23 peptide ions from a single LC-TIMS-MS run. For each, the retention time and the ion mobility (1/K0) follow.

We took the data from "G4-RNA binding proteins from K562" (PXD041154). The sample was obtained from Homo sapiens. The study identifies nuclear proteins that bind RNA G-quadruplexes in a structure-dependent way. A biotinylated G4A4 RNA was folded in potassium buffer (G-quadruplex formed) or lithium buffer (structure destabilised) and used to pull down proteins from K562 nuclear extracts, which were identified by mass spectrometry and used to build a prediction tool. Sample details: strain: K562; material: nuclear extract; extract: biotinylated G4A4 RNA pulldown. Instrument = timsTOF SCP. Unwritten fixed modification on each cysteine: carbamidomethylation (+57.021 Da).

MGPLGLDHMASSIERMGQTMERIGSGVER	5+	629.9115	41.4	0.892
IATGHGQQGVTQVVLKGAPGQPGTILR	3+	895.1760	22.9	1.090
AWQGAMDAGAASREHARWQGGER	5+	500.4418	17.5	0.813
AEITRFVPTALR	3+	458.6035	25.9	0.785
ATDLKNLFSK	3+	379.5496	23.6	0.704
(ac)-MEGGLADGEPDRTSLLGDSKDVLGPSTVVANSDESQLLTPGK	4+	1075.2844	37.1	1.250
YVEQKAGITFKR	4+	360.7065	13.9	0.722
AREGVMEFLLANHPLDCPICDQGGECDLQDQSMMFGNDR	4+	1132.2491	40.4	0.960
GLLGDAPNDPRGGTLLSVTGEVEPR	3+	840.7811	31.6	1.019
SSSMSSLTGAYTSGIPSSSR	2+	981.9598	25.6	1.123
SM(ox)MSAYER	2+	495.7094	12.6	0.798
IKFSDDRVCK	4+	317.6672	12.9	0.659
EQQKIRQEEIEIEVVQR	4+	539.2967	20.5	0.804
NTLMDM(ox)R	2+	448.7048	13.9	0.767
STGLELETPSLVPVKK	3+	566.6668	26.4	0.844
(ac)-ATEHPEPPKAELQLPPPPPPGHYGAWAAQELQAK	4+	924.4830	31.2	0.975
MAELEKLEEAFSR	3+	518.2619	35.1	0.786
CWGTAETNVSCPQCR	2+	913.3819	18.5	1.050
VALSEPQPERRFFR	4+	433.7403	20.2	0.747
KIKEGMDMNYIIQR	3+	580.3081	21.2	0.785
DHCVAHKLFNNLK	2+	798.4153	16.6	1.077
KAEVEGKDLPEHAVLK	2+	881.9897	13.9	1.079
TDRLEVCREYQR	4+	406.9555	13.6	0.724